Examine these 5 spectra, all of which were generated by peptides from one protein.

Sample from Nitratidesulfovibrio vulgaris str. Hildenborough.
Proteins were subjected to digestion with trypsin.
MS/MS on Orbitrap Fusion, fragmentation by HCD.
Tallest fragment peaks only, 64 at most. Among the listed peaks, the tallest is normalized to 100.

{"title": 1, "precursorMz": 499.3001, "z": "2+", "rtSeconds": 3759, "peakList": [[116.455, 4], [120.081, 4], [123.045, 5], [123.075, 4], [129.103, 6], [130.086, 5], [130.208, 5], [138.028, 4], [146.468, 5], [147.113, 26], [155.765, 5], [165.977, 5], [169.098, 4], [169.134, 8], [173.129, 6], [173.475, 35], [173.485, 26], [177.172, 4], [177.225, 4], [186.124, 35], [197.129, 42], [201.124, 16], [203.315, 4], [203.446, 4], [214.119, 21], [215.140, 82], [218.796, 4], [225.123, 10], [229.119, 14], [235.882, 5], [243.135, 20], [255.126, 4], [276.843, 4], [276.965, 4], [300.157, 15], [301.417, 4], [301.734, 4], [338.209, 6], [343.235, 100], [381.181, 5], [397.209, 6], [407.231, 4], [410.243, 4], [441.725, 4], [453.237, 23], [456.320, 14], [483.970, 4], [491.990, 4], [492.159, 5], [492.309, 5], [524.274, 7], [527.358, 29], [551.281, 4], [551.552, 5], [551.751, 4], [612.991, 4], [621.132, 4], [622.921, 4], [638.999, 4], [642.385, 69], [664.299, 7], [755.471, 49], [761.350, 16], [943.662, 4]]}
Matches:
1. ELLDALPVK, 99%
Ion assignments: 147.113: y1 +K; 343.235: y3 +PV; 456.320: y4 +L; 527.358: y5 +A; 642.385: y6 +D; 755.471: y7 +L; 243.135: b2 +EL; 129.103: y1-H2O; 130.086: y1-NH3; 225.123: b2-H2O; 338.209: b3-H2O; 453.237: b4-H2O; 524.274: b5-H2O; 215.140: a2; 169.134: internal-PV-CO; 197.129: internal-PV; 201.124: internal-LD-CO; 229.119: internal-LD; 300.157: internal-LDA; 397.209: internal-DALP

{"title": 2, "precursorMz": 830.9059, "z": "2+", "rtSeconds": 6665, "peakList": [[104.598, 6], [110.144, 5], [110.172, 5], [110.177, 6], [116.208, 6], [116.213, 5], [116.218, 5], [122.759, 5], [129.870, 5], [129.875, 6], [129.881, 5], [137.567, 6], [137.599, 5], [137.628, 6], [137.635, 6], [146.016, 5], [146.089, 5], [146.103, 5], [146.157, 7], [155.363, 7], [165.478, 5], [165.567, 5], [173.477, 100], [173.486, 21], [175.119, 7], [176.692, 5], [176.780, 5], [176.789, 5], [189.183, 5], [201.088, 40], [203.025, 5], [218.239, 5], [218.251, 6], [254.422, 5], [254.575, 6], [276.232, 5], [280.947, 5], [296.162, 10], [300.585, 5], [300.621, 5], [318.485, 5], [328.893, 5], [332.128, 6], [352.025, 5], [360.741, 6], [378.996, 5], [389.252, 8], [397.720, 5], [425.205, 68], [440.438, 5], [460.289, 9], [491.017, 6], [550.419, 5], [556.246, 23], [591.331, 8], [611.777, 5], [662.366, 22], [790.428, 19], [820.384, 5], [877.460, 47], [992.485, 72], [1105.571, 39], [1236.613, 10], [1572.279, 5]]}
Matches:
1. (-17.03)-QLAEMLDSGAAMATLR, 99%
Ion assignments: 175.119: y1 +R; 389.252: y3 +TL; 460.289: y4 +A; 591.331: y5 +M; 662.366: y6 +A; 790.428: y8 +GA; 877.460: y9 +S; 992.485: y10 +D; 1105.571: y11 +L; 1236.613: y12 +M; 296.162: b3 +(-17.03)-QLA; 425.205: b4 +E; 556.246: b5 +M; 201.088: internal-AE; 332.128: internal-AEM

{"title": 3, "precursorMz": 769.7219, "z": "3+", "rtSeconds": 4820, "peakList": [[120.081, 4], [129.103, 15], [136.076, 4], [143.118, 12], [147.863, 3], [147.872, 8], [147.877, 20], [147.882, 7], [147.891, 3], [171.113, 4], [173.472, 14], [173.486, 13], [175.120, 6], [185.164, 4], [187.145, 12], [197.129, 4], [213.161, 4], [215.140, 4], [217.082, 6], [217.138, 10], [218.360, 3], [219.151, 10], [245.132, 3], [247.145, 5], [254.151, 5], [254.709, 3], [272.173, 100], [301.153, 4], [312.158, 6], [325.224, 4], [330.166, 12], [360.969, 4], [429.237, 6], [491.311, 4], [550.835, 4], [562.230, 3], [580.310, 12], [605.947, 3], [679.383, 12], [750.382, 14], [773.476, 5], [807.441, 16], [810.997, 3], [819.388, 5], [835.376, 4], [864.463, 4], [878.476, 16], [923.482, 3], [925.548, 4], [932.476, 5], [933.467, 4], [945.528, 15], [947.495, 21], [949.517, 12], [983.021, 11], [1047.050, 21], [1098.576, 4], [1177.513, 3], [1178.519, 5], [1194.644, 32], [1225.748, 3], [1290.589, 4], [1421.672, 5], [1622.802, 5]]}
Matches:
1. DTLVLDKTPDMEAAQVEIYR, 99%
Ion assignments: 175.120: y1 +R; 580.310: y4 +EIY; 679.383: y5 +V; 807.441: y6 +Q; 878.476: y7 +A; 949.517: y8 +A; 1421.672: y12; 217.082: b2 +DT; 330.166: b3 +L; 429.237: b4 +V; 1098.576: b10; 932.476: y8-NH3; 312.158: b3-H2O; 136.076: immonium Y

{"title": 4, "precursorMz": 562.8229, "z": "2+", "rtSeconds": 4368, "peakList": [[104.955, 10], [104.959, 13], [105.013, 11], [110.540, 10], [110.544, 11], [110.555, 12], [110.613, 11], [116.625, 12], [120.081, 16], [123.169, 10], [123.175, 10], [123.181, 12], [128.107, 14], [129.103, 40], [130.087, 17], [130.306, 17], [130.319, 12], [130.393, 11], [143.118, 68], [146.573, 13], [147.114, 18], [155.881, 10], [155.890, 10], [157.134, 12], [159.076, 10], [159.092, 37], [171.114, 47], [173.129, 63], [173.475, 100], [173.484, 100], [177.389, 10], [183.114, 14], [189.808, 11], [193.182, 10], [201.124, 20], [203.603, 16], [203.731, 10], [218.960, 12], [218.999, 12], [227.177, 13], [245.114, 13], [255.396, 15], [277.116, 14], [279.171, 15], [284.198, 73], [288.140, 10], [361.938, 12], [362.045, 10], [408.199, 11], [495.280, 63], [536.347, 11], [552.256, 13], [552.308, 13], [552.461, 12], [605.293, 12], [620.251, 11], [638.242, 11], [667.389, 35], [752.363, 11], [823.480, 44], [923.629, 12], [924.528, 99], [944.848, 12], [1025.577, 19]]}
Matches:
1. VTTGVMYILK, 99%
Ion assignments: 147.114: y1 +K; 536.347: y4 +YIL; 667.389: y5 +M; 823.480: y7 +GV; 924.528: y8 +T; 1025.577: y9 +T; 201.124: b2 +VT; 752.363: b7; 129.103: y1-H2O; 130.087: y1-NH3; 183.114: b2-H2O; 173.129: a2; 288.140: internal-GVM; 408.199: internal-MYI

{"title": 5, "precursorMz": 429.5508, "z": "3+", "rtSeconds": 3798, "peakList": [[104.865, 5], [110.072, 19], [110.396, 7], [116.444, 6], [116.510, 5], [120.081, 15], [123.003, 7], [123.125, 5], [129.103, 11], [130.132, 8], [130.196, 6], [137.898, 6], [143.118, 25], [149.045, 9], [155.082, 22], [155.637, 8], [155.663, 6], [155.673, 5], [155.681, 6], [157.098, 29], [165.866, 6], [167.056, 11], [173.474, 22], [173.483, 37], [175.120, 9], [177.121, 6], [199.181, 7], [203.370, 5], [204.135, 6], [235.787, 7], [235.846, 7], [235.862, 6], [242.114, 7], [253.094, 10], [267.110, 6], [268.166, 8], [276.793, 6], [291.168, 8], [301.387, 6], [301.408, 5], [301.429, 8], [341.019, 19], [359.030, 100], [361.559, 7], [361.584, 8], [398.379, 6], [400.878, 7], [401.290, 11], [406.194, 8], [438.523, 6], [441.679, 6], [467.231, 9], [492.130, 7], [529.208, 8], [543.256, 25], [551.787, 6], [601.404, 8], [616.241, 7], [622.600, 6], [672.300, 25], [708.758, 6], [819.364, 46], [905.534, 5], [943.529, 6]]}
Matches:
1. SPGIIFEHDSGK, 99%
Ion assignments: 204.135: y2 +GK; 291.168: y3 +S; 406.194: y4 +D; 543.256: y5 +H; 672.300: y6 +E; 819.364: y7 +F; 551.787: y10^2+ +GII; 242.114: b3 +SPG; 129.103: y1-H2O; 157.098: a2; 268.166: internal-PGI; 529.208: internal-FEHD; 110.072: immonium H; 120.081: immonium F

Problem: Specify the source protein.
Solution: DNA-directed RNA polymerase subunit beta (rpoB, Q727C7).

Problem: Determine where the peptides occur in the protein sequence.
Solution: SPGIIFEHDSGK (150-161), DTLVLDKTPDMEAAQVEIYR (349-368), ELLDALPVK (1006-1014), QLAEMLDSGAAMATLR (1145-1160), VTTGVMYILK (1240-1249).

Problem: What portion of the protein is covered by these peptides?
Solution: covered=67; length=1372 residues; coverage=5%